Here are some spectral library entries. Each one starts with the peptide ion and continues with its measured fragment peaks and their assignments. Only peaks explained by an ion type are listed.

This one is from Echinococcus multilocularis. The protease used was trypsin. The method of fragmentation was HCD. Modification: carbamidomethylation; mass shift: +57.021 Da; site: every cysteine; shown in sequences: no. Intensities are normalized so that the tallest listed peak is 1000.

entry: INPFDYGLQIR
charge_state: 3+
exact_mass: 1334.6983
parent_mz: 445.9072
mass: [101.0715,120.0811,136.0758,143.1180,158.0925,171.1127,175.1190,200.1396,211.1073,214.1548,217.1338,228.1345,242.1498,245.1285,271.1764,288.2029,360.1552,398.2519,399.2351,416.2615,529.3454,586.3674,749.4305,864.4578,1011.5214]
intensity: [74,268,1000,154,110,57,360,81,77,46,300,194,52,93,65,222,702,76,156,602,204,458,162,127,81]
assignment: ["imm(Q)","imm(F)","imm(Y)","int GL-CO","y1-NH3+","int GL","y1+","a2+","b2-NH3+","int LQ-CO","int PF-CO","b2+","int LQ","int PF","y2-NH3+","y2+","int PFD","y3-H2O+","y3-NH3+","y3+","y4+","y5+","y6+","y7+","y8+"]
Certainty: confident

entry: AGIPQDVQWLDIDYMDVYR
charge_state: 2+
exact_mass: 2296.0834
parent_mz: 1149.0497
mass: [175.1188,198.1230,226.1183,244.0920,268.1652,338.1828,339.1986,341.1451,343.1613,437.2509,440.2123,552.2756,568.2714,683.3193,754.3487,846.3805,961.4057,1028.4763,1074.4938,1189.5177,1302.5996,1488.6765,1599.7061,1616.7391,1715.7909,1830.8195]
intensity: [178,108,577,72,48,89,49,1000,84,268,334,101,210,90,96,448,223,73,321,433,334,361,147,142,58,74]
assignment: ["y1+","int PQ-CO","int PQ","int QD","int GIP","y2+","b4+","int PQD","int QDV","y3+","int PQDV","y4+","int PQDVQ","y5+","int PQDVQW","y6+","y7+","y16++","y8+","y9+","y10+","y11+","y12-NH3+","y12+","y13+","y14+"]
Certainty: confident

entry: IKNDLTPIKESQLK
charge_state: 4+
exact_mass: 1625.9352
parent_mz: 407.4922
mass: [129.1025,130.0865,147.1127,471.2590,471.7833,475.2825,604.3315,732.4269,845.5104]
intensity: [1000,205,297,218,304,178,246,461,165]
assignment: ["y1-H2O+","y1-NH3+","y1+","b4+","y8++","y4+","y5+","y6+","y7+"]
Certainty: fairly confident